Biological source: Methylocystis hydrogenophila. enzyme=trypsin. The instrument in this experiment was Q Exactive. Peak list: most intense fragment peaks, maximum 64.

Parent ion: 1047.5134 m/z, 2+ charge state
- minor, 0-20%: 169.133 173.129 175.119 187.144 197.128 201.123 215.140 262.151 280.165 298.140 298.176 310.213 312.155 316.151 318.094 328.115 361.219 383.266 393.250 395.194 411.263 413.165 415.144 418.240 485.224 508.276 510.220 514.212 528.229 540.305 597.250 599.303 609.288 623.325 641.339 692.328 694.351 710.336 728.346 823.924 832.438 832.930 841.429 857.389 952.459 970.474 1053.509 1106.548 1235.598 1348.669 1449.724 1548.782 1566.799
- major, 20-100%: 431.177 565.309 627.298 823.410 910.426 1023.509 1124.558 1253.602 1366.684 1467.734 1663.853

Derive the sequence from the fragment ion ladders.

The precursor has m/z 1047.5134 and charge 2+, which gives a neutral mass of 2093.012 Da.

y ladder, read from the C-terminal end, beginning with water plus a proton (19.018):
y1 175.119: +156.101 = R
y2 262.151: +87.032 = S
y3 361.219: +99.068 = V
y4 418.240: +57.021 = G
y5 565.309: +147.069 = F
y6 694.351: +129.042 = E
y8 910.426: +216.075 = a gap that may be D + T, or E + S (this step gives no order)
y9 1023.509: +113.083 = L/I
y10 1124.558: +101.049 = T
y11 1253.602: +129.044 = E
y12 1366.684: +113.082 = L/I
y13 1467.734: +101.050 = T
y14 1566.799: +99.065 = V
y15 1663.853: +97.054 = P
Final y -> MH+: 430.17 = an unread stretch

b ladder from the N-terminus, baseline proton = 1.007:
b2 201.123: +200.116 = a gap that may be L/I + S, or T + V (this step gives no order)
b3 316.151: +115.028 = D
b4 431.177: +115.026 = D
b5 528.229: +97.052 = P
b6 627.298: +99.069 = V
b7 728.346: +101.048 = T
b8 841.429: +113.083 = L/I
b9 970.474: +129.045 = E

From these steps alone: {200.116}DDPVTLETL{216.075}EFGVSR. Each L may be isoleucine.

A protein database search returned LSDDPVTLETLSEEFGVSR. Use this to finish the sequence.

- LS: calculated 200.116, observed 200.116
- SE: calculated 216.075, observed 216.075
The peptide's calculated mass is 2093.016 Da.

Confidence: 0.99
Ion assignments: 169.133 (internal-PV-CO), 173.129 (a2+), 175.119 (y1+), 187.144 (internal-TL-CO), 197.128 (internal-PV), 201.123 (b2+), 215.140 (internal-TL), 262.151 (y2+), 280.165 (internal-PVT-H2O), 298.140 (b3-H2O+), 298.176 (internal-PVT), 312.155 (internal-DPV), 316.151 (b3+), 318.094 (internal-SDD), 328.115 (internal-DDP), 361.219 (y3+), 411.263 (internal-PVTL), 413.165 (b4-H2O+), 415.144 (internal-SDDP), 418.240 (y4+), 431.177 (b4+), 510.220 (b5-H2O+), 528.229 (b5+), 540.305 (internal-PVTLE), 565.309 (y5+), 599.303 (a6+), 609.288 (b6-H2O+), 627.298 (b6+), 694.351 (y6+), 710.336 (b7-H2O+), 728.346 (b7+), 823.924 (y15-NH3++), 832.438 (y15++), 841.429 (b8+), 910.426 (y8+), 952.459 (b9-H2O+), 970.474 (b9+), 1023.509 (y9+), 1053.509 (b10-H2O+), 1106.548 (y10-H2O+), 1124.558 (y10+), 1235.598 (y11-H2O+), 1253.602 (y11+), 1348.669 (y12-H2O+), 1366.684 (y12+), 1449.724 (y13-H2O+), 1467.734 (y13+), 1548.782 (y14-H2O+), 1566.799 (y14+), 1663.853 (y15+)